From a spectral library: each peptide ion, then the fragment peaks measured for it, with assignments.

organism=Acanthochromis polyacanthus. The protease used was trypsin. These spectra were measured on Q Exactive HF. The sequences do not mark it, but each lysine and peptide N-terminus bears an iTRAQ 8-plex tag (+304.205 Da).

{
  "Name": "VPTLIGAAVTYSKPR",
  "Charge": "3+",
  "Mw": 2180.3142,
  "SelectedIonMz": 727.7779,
  "Mz": [136.08, 139.09, 141.09, 141.10, 143.10, 145.11, 147.11, 149.12, 161.11, 171.11, 175.12, 181.10, 199.11, 201.18, 205.19, 219.19, 223.20, 272.17, 294.18, 305.21, 312.19, 313.19, 376.29, 403.28, 404.28, 419.25, 584.37, 602.38, 679.37, 715.46, 791.50, 842.43, 954.57, 1055.62, 1154.69, 1155.67, 1225.72, 1297.74, 1351.78, 1353.78],
  "int": [233, 141, 61, 92, 187, 163, 141, 124, 76, 114, 81, 190, 136, 294, 94, 137, 72, 112, 189, 273, 216, 57, 173, 68, 999, 468, 55, 76, 96, 137, 101, 53, 101, 271, 110, 73, 101, 67, 52, 210],
  "ann": ["imm(Y)", "", "", "", "", "", "", "", "", "internal-IG", "y1", "internal-PT-H2O", "internal-PT", "", "", "", "", "y2", "internal-PTL-H2O", "intact tag", "internal-PTL", "", "a1", "", "b1", "", "b3-H2O", "b3", "", "b4", "y4", "", "y5", "y6", "y7", "", "y8", "", "", "y10"]
}
Confidence in the match: high

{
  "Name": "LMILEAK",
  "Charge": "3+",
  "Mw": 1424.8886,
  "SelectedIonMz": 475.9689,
  "Mz": [102.06, 104.05, 129.10, 139.09, 141.10, 143.10, 145.11, 147.11, 149.12, 160.09, 161.11, 162.09, 163.10, 165.12, 166.10, 175.12, 201.18, 203.18, 205.19, 215.14, 219.19, 223.20, 243.13, 305.21, 362.23, 390.30, 397.84, 418.29, 451.31, 457.80, 521.34, 522.35, 531.38, 532.33, 549.33, 580.36, 618.36, 636.37, 651.40, 662.42],
  "int": [255, 187, 96, 197, 125, 336, 288, 221, 160, 179, 145, 110, 169, 115, 96, 105, 769, 134, 279, 109, 678, 237, 106, 343, 107, 106, 106, 999, 945, 459, 102, 317, 132, 167, 804, 158, 125, 98, 168, 381],
  "ann": ["imm(E)", "imm(M)", "", "", "", "", "", "", "", "", "", "", "", "", "", "", "", "", "", "", "", "", "", "intact tag", "", "a1", "", "b1", "y1", "", "a2", "y2", "", "", "b2", "", "", "", "y3", "b3"]
}
Confidence in the match: high